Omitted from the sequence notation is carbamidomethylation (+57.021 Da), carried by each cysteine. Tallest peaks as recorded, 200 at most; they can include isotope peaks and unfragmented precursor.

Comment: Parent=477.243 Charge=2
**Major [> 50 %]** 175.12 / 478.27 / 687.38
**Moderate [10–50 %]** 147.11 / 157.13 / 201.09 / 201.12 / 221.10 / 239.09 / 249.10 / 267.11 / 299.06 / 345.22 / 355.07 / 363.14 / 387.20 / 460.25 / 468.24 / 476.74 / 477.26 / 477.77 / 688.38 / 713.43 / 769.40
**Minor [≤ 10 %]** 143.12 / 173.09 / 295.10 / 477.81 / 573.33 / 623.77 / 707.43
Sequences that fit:
- EHNIN(+0.98)AVR: very high
Monoisotopic mass: 952.4726 Da | Explained intensity: 50% | Stretches of unproven order: E1-H2, A6-V7
Annotation: {"175.12": "y1", "249.10": "b2-H2O", "267.11": "b2", "345.22": "y3", "363.14": "b3-H2O", "460.25": "y4", "468.24": "parent-H2O++", "573.33": "y5", "687.38": "y6", "688.38": "y6 13C"}

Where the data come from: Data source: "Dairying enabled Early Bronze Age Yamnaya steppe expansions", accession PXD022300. Conditions of this sample: organism: Homo sapiens; material: dental calculus (ancient). The digestion used trypsin. Instrument = Q Exactive HF.